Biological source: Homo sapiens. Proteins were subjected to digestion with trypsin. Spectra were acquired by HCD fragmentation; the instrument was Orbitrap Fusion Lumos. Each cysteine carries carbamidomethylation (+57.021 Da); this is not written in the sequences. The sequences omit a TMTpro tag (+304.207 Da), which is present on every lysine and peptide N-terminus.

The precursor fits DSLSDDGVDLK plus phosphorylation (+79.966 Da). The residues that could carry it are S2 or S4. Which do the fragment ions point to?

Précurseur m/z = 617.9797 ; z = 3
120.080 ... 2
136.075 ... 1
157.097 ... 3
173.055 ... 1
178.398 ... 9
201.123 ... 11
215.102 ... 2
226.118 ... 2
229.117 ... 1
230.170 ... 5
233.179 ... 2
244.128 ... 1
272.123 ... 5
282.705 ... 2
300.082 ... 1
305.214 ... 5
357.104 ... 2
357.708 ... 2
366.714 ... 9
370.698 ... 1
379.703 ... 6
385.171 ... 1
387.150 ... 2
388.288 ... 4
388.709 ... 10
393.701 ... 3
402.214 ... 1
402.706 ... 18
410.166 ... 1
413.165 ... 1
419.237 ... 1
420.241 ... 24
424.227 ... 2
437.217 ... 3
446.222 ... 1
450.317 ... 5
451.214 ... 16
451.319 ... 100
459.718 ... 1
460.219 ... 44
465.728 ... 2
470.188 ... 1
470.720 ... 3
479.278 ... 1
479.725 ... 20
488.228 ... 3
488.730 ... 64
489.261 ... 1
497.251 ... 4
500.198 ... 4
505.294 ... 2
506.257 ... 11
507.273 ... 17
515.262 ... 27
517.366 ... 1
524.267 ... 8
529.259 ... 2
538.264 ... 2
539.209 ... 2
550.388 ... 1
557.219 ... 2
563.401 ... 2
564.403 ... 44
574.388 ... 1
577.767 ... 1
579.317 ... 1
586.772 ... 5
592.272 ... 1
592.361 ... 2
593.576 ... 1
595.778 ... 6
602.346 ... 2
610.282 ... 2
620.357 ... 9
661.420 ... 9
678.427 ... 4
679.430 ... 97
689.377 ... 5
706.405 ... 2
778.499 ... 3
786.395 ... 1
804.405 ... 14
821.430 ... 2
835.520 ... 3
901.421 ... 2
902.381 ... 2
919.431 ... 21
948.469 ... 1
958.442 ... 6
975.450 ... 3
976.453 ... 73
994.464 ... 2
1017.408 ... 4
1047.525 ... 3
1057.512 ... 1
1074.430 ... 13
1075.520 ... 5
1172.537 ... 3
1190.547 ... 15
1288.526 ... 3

Ion(s) b2 at 507.273 and b3 at 620.357: match for S4, no match for S2. The modification lies on S4, hence DSLS(+79.97)DDGVDLK.

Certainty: very high
Peak assignments: 157.10 -> internal GV, 173.06 -> internal DG, 201.12 -> internal SL, 215.10 -> internal VD, 229.12 -> internal DL, 272.12 -> internal DGV, 282.71 -> y2^2+, 305.21 -> whole tag, 387.15 -> internal DDGV, 420.24 -> b1, 451.32 -> y1, 479.28 -> a2, 489.26 -> b2-H2O, 507.27 -> b2, 564.40 -> y2, 592.36 -> a3, 602.35 -> b3-H2O, 620.36 -> b3, 661.42 -> y3-H2O, 679.43 -> y3, 689.38 -> b4-H3PO4, 778.50 -> y4, 804.41 -> b5-H3PO4, 835.52 -> y5, 902.38 -> b5, 919.43 -> b6-H3PO4, 976.45 -> b7-H3PO4, 1017.41 -> b6, 1074.43 -> b7, 1075.52 -> b8-H3PO4, 1190.55 -> b9-H3PO4, 1288.53 -> b9